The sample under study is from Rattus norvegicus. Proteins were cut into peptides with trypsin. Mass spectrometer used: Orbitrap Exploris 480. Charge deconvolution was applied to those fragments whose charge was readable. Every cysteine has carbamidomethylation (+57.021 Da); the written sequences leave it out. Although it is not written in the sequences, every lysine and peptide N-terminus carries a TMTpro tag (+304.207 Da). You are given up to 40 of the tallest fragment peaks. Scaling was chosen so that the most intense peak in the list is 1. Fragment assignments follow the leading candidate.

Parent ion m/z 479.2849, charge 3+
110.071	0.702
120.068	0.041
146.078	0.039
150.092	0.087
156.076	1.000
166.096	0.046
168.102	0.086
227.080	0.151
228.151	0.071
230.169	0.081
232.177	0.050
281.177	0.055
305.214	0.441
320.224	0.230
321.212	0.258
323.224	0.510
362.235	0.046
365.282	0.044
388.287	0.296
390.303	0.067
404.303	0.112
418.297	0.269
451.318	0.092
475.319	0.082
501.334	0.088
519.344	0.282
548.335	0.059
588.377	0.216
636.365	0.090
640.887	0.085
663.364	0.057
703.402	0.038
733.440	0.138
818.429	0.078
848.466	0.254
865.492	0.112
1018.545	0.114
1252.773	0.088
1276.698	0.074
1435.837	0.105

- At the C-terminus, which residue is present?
  Histidine, i.e. H.

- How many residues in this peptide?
  7 residues long.

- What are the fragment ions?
  110.07 is H immonium; 156.08 is y1; 305.21 is cleaved tag; 390.30 is a1; 418.30 is b1; 501.33 is b2-H2O; 519.34 is b2; 548.34 is internal DK; 588.38 is y2; 640.89 is b6 2+; 663.36 is internal DDK; 703.40 is y3; 733.44 is b4; 818.43 is y4; 848.47 is b5; 1018.55 is y6; 1435.84 is parent

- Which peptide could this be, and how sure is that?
  ITVDDKH 99%

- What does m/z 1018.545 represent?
  The ion at m/z 1018.545 is y6, corresponding to the last 6 residues (TVDDKH), charge 1+.

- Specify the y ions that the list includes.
  y1, y2, y3, y4 and y6.

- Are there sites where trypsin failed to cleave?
  Yes: after K6 (1 in all).